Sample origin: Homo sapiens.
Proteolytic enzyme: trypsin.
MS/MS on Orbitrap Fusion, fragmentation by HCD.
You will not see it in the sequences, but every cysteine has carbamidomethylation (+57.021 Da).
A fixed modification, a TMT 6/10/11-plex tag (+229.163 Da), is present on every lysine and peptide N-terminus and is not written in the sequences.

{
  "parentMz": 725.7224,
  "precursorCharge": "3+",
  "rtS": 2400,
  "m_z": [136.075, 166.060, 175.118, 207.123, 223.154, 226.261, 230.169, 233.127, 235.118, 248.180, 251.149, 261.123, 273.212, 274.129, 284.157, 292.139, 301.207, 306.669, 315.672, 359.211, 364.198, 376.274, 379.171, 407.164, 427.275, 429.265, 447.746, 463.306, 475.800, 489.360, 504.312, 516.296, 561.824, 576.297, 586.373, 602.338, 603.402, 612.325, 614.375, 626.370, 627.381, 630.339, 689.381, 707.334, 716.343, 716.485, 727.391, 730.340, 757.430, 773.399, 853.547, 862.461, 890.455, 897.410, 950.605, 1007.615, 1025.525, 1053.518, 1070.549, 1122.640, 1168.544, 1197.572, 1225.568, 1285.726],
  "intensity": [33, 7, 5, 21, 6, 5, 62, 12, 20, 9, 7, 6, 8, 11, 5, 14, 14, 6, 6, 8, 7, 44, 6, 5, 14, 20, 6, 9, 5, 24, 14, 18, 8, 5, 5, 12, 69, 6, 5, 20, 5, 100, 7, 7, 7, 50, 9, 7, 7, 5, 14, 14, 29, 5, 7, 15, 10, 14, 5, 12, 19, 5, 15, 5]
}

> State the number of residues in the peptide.
15 residues long.

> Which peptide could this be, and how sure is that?
* AQSNPYYN(deam)GPHLNLK	near certain

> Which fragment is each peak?
376.27: y1; 489.36: y2; 603.40: y3; 716.49: y4; 853.55: y5; 427.28: y5++; 950.61: y6; 475.80: y6++; 1007.62: y7; 504.31: y7++; 1122.64: y8; 561.82: y8++; 301.21: b1; 429.27: b2; 516.30: b3; 630.34: b4; 727.39: b5; 890.46: b6; 1053.52: b7; 1168.54: b8; 1225.57: b9; 730.34: b11++; 586.37: y3-NH3; 612.33: b4-H2O; 273.21: a1; 862.46: a6; 1025.53: a7; 1197.57: a9; 207.12: PH-CO internal; 223.15: HL-CO internal; 233.13: PY-CO internal; 235.12: PH internal; 251.15: HL internal; 261.12: PY internal; 292.14: GPH internal; 407.16: N(deam)GPH internal; 136.08: imm(Y); 230.17: whole tag

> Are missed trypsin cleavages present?
No site was missed.

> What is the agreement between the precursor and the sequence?
theoretical_mz=725.7248; error=-3.3 ppm.

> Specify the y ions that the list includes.
y1, y2, y3, y4, y5, y6, y7 and y8.